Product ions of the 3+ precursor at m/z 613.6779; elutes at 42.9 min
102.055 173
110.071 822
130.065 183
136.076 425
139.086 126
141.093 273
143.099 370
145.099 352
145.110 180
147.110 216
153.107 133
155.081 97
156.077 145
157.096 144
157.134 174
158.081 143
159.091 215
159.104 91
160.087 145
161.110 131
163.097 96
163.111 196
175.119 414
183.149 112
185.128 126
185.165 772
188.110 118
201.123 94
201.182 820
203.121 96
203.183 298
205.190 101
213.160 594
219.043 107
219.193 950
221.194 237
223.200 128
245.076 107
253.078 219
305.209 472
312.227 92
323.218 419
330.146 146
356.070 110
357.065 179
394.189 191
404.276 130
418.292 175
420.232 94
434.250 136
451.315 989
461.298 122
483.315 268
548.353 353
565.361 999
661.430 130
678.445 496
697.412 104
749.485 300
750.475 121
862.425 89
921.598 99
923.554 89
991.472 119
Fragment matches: y1 = 451.315 | y2 = 565.361 | y3 = 678.445 | y4 = 749.485 | b2 = 213.160 | b3 = 312.227 | b8 = 862.425 | b9 = 991.472 | a2 = 185.165 | E immonium = 102.055
Peptide call: VLVSSNFDEVALNK[iTRAQ8plex]
Probability correct: 0.99
PTMs: an iTRAQ 8-plex tag on K14
Theoretical neutral mass: 1838.0092 Da
Precursor error: +1.4 ppm
Matched intensity: 28%
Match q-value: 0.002
Stretches of unproven order: V1-L2, S4-D8

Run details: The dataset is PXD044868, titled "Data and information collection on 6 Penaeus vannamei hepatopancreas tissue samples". This one is from Penaeus vannamei. The sample: material: hepatopancreas; treatment: white spot syndrome virus infection; time: 12 h post infection. The peptides result from digestion with trypsin. MS instrument: Q Exactive HF.